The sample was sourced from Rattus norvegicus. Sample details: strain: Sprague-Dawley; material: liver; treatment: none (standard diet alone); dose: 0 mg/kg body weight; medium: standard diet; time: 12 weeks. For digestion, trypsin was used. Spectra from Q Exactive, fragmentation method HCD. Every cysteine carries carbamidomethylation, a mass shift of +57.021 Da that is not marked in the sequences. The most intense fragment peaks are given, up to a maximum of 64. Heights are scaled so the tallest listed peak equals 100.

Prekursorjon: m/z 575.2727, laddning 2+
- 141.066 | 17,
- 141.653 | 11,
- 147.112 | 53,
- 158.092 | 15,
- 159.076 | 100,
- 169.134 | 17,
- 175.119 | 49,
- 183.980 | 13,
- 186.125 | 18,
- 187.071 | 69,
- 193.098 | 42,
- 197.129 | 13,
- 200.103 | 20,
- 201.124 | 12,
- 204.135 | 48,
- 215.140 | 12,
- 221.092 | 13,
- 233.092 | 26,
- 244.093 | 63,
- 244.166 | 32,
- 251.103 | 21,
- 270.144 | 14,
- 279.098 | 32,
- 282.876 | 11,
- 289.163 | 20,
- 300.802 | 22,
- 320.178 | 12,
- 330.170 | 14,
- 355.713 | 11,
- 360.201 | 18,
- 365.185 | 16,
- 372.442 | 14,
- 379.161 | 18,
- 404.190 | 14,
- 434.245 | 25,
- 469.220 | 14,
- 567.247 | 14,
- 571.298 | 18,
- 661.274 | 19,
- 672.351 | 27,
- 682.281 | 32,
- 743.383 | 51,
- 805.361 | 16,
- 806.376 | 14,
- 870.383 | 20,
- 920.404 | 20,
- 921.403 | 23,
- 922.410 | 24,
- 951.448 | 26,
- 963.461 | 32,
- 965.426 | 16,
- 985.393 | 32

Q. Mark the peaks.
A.
y1 +K 147.112
y2 +G 204.135
y4 +MV 434.245
y5 +H 571.298
y6 +T 672.351
y7 +A 743.383
y9 +GY 963.461
b2 +DA 187.071
b3 +G 244.093
y2-18 186.125
a2 159.076
internal THMV 469.220

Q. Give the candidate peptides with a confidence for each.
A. DAGYATHMVGK
Probability correct: 99%
Lower-ranked matches: none
Likely also present: GESPVDYDGGR (2+, m/z 576.25): y1 175.119, y3 289.163, y4 404.190, y6 682.281, y9 965.426